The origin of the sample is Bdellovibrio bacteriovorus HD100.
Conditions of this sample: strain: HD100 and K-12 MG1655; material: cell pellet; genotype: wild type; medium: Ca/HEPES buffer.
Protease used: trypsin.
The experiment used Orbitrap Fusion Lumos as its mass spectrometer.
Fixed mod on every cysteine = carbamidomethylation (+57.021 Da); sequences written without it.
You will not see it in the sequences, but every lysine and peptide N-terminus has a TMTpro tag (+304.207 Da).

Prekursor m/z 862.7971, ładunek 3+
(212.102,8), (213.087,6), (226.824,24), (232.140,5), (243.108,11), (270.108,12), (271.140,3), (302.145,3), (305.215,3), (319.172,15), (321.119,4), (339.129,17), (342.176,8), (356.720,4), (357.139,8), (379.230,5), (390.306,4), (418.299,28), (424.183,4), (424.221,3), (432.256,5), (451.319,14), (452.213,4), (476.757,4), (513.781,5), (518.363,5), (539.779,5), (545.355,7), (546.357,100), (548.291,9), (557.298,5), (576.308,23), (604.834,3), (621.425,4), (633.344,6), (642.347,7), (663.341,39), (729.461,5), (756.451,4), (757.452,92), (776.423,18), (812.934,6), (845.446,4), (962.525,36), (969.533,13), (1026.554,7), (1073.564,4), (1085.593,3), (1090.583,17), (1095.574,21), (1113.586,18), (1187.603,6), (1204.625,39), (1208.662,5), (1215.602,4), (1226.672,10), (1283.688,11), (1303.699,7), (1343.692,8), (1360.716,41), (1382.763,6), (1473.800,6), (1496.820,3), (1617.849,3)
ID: LQPNPDGSIGVNQVSLSGSISGR
Match confidence: 99%
Also possible: nothing close
Precursor mass error: -1.5 ppm
Backbone bonds with an ion: 17 of 22
Taxon: Bdellovibrio bacteriovorus
Neutral mass: 2585.369 Da
Order taken from the database: P3-N4, P5-D6, V14-S15, G18-S19, G22-R23
Identified fragments: 232.140 -> y2; 319.172 -> y3; 432.256 -> y4; 576.308 -> y6; 663.341 -> y7; 776.423 -> y8; 962.525 -> y10; 1090.583 -> y11; 1204.625 -> y12; 1303.699 -> y13; 1360.716 -> y14; 1473.800 -> y15; 1617.849 -> y17; 418.299 -> b1; 546.357 -> b2; 757.452 -> b4; 969.533 -> b6; 1026.554 -> b7; 1113.586 -> b8; 1226.672 -> b9; 1283.688 -> b10; 1382.763 -> b11; 302.145 -> y3-NH3; 845.446 -> y9-H2O; 1073.564 -> y11-NH3; 1187.603 -> y12-NH3; 1343.692 -> y14-NH3; 1095.574 -> b8-H2O; 1208.662 -> b9-H2O; 390.306 -> a1; 518.363 -> a2; 729.461 -> a4; 1085.593 -> a8; 212.102 -> int PN; 213.087 -> int PD; 243.108 -> int NQ; 270.108 -> int PDG; 271.140 -> int GVN; 342.176 -> int VNQ; 357.139 -> int PDGS; 424.183 -> int PNPD; 305.215 -> tag ion